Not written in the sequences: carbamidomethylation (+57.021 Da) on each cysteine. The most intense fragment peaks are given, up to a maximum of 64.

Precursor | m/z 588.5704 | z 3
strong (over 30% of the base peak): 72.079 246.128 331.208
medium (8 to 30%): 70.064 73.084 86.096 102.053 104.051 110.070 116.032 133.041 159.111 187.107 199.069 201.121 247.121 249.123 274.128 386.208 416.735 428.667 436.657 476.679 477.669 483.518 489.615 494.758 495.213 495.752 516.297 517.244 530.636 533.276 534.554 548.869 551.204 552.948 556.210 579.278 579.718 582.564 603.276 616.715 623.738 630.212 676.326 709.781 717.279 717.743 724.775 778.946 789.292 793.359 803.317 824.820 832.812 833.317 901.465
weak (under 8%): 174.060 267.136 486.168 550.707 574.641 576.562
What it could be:
* VSEAMSGVGDEMSDVGR + a calcium ion in place of two protons (+37.947 Da) (site open) [low]
Fragment assignments: 72.079 imm. V, 331.208 y3, 833.317 y16++ iso1, 483.518 y14+++, 73.084 imm. V iso1, 187.107 b2, 832.812 y16++, 582.564 precursor-H2O+++, 159.111 a2, 793.359 y7, 724.775 y14++, 104.051 imm. M, 623.738 y12++, 789.292 y15++, 267.136 y5++

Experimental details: The sample was sourced from Haloferax mediterranei ATCC 33500. The sample: strain: R-4 (ATCC 33500); material: membrane fraction (detergent micelles); genotype: wild type; treatment: anaerobic with 50 mM nitrate (denitrifying); time: 6 days anaerobic incubation; medium: 20% salt water with 0.5% yeast extract; extract: Triton X-100 solubilised membrane proteins; method: reversed-phase peptide LC, positive ESI QTOF, Auto MS/MS. Digestion was done with trypsin. How were the ions fragmented? By CID.